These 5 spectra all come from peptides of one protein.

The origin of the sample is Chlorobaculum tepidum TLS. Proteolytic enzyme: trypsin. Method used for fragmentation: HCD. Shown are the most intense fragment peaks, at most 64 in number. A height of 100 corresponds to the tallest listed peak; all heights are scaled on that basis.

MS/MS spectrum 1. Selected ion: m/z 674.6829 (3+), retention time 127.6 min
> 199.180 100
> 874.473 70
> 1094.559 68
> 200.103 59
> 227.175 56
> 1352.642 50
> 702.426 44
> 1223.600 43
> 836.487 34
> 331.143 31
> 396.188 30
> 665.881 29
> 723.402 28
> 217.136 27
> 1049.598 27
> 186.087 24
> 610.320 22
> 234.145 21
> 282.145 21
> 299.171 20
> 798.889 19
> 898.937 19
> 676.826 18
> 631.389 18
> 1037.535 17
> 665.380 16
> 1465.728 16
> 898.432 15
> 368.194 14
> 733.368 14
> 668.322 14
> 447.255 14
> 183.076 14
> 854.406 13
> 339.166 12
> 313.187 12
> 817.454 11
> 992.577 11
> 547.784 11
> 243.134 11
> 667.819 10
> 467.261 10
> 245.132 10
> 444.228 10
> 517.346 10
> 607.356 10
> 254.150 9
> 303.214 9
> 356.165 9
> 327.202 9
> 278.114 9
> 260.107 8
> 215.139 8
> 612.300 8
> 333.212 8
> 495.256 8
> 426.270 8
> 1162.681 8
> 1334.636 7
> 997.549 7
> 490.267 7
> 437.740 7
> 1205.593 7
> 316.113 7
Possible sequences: {"LLAQMIEEGYGDANTIKR": "very high"}
Peak annotations: 199.180 is a2, 200.103 is int AQ, 215.139 is int TI, 217.136 is int MI-CO, 227.175 is b2, 243.134 is int IE, 245.132 is int MI, 260.107 is int QM, 278.114 is int GYG, 303.214 is y2, 313.187 is int LAQ, 316.113 is int EEG, 331.143 is int AQM, 426.270 is b4, 437.740 is y8++, 444.228 is int LAQM, 517.346 is y4, 547.784 is y10++, 612.300 is y11++, 631.389 is y5, 667.819 is y12-H2O++, 668.322 is y12-H2O++ isotope, 676.826 is y12++, 702.426 is y6, 733.368 is y13++, 798.889 is y14++, 817.454 is y7, 854.406 is y15-NH3++, 874.473 is y8, 898.432 is y16++, 898.937 is y16++ isotope, 1037.535 is y9, 1094.559 is y10, 1205.593 is b11, 1223.600 is y11, 1334.636 is y12-H2O, 1352.642 is y12, 1465.728 is y13
Probable co-eluting peptide: QGIGGVLLYNVSK (2+, m/z 674.39): 186.087 is b2, 234.145 is y2, 299.171 is b3, 333.212 is y3, 447.255 is y4, 610.320 is y5, 723.402 is y6, 836.487 is y7, 992.577 is y9, 1049.598 is y10, 1162.681 is y11

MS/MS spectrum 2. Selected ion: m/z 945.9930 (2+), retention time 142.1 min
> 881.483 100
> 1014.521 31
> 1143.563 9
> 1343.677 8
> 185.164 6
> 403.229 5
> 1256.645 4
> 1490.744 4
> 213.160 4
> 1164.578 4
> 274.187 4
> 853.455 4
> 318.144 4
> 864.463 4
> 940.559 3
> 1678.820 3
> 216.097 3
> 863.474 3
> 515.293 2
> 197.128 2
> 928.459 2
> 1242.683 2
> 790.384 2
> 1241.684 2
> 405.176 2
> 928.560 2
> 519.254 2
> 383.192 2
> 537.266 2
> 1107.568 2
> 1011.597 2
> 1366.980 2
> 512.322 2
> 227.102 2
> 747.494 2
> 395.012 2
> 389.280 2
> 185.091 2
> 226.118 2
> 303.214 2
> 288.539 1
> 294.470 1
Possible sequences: {"VISTFSLEPNTLADEVR": "very high"}
Peak annotations: 185.164 is a2, 213.160 is b2, 274.187 is y2, 403.229 is y3, 1014.521 is y9, 1143.563 is y10, 1256.645 is y11, 1343.677 is y12, 1490.744 is y13, 1678.820 is y15

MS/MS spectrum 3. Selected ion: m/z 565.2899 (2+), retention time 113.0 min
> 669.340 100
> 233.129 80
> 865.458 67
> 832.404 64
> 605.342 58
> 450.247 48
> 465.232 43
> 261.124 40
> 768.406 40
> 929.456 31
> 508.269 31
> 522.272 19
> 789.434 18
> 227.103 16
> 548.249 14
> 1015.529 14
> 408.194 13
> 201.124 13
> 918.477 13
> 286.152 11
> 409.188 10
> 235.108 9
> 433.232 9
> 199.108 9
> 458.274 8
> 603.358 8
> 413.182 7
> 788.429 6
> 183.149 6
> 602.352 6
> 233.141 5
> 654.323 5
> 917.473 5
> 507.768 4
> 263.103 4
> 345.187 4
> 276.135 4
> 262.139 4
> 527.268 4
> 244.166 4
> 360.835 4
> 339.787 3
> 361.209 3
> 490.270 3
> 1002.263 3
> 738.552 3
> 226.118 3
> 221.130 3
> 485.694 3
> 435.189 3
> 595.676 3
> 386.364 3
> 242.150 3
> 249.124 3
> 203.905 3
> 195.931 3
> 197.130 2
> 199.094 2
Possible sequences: {"SLPYFIM(+15.99)SR": "very high"}
Peak annotations: 201.124 is b2, 345.187 is y3-CH4SO, 408.194 is y6-NH3++, 409.188 is y3, 433.232 is y7-CH4SO++, 458.274 is y4-CH4SO, 465.232 is y7++, 522.272 is y4, 605.342 is y5-CH4SO, 669.340 is y5, 768.406 is y6-CH4SO, 832.404 is y6, 865.458 is y7-CH4SO, 929.456 is y7
Probable co-eluting peptide: IPEWIQVDK (2+, m/z 564.31): 262.139 is y2, 361.209 is y3, 602.352 is y5, 788.429 is y6, 917.473 is y7

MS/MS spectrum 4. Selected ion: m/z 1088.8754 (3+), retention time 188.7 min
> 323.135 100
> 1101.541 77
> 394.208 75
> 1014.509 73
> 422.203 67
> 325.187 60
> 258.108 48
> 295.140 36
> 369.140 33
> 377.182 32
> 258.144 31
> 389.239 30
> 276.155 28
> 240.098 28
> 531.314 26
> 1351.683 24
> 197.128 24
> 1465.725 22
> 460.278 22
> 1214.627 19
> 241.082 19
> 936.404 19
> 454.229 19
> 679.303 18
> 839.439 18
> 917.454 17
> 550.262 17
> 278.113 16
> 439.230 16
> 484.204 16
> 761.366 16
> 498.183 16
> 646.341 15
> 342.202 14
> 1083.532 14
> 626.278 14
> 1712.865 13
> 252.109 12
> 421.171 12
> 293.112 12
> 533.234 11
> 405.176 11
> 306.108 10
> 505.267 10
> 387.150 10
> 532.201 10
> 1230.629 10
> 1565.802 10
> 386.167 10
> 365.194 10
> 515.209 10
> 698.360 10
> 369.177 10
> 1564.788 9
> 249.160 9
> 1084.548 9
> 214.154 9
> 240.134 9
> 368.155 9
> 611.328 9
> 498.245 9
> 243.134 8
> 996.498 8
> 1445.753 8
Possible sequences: {"(-17.03)-QNPVQEQEYLLDLFVNHISPGVDDAALEK": "very high"}
Peak annotations: 197.128 is int PV, 240.098 is int QE-H2O, 243.134 is int LE, 252.109 is int NH, 258.108 is int QE, 258.144 is y2-H2O, 276.155 is y2, 293.112 is int EY, 295.140 is a3, 306.108 is b3-NH3, 323.135 is b3, 325.187 is int PVQ, 342.202 is int LLD, 365.194 is int NHI, 368.155 is int QEQ-H2O, 369.140 is int EQE-H2O, 369.177 is int PGVD, 386.167 is int QEQ, 387.150 is int EQE, 389.239 is y3, 394.208 is a4, 405.176 is b4-NH3, 421.171 is int QEY, 422.203 is b4, 439.230 is int NPVQ, 454.229 is int PVQE, 460.278 is y4, 484.204 is int PGVDD, 498.245 is int FVNH, 505.267 is int YLLD, 515.209 is int QEQE, 531.314 is y5, 533.234 is b5-NH3, 550.262 is b5, 646.341 is y6, 679.303 is b6, 761.366 is y7, 917.454 is y9, 936.404 is b8, 996.498 is y10-H2O, 1014.509 is y10, 1083.532 is y11-H2O, 1101.541 is y11, 1214.627 is y12, 1351.683 is y13, 1465.725 is y14, 1564.788 is y15, 1565.802 is y15 isotope

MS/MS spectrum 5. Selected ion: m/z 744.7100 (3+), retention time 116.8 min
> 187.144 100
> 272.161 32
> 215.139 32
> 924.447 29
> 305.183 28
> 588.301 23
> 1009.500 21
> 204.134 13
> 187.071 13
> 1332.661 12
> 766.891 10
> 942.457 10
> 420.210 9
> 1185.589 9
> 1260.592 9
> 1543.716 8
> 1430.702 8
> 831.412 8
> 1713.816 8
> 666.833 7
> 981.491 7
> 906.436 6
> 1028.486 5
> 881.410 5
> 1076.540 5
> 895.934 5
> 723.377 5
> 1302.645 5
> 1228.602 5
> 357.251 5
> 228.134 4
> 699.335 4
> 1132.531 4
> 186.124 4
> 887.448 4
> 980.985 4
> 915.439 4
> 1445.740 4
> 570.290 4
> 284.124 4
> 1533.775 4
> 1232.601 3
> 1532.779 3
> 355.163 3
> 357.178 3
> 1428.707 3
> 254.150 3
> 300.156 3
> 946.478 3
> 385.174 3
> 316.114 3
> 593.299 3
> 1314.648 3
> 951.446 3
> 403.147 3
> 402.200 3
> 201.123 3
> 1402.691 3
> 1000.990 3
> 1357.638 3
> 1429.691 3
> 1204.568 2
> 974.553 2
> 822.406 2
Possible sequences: {"TLGLGEESIFSRPEQPADTGK": "very high"}
Peak annotations: 186.124 is y2-H2O, 187.071 is int GE, 187.144 is a2, 201.123 is int SI, 204.134 is y2, 215.139 is b2, 228.134 is int GLG, 254.150 is b3-H2O, 272.161 is b3, 284.124 is int PAD, 300.156 is int LGE, 305.183 is y3, 316.114 is int GEE, 355.163 is int PEQ, 357.178 is int GLGE, 385.174 is int PADT, 402.200 is y4-H2O, 403.147 is int GEES, 420.210 is y4, 570.290 is y6-H2O, 588.301 is y6, 593.299 is y11++, 666.833 is y12++, 699.335 is y7-NH3, 723.377 is y13++, 766.891 is y14++, 822.406 is y15-H2O++, 831.412 is y15++, 895.934 is y16++, 915.439 is y17-H2O++, 924.447 is y17++, 942.457 is y9, 980.985 is y18++, 981.491 is y18++ isotope, 1000.990 is y19-NH3++, 1009.500 is y19++, 1185.589 is y11, 1314.648 is y12-H2O, 1332.661 is y12, 1428.707 is y13-NH3, 1445.740 is y13, 1532.779 is y14, 1533.775 is y14 isotope

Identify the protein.
Aconitate hydratase B (acn, Q8KEY9).

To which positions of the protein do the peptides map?
QNPVQEQEYLLDLFVNHISPGVDDAALEK (38-66), VISTFSLEPNTLADEVR (315-331), TLGLGEESIFSRPEQPADTGK (351-371), SLPYFIMSR (450-458), LLAQMIEEGYGDANTIKR (617-634).

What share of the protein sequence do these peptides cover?
That is 94 of 854 residues, so 11%.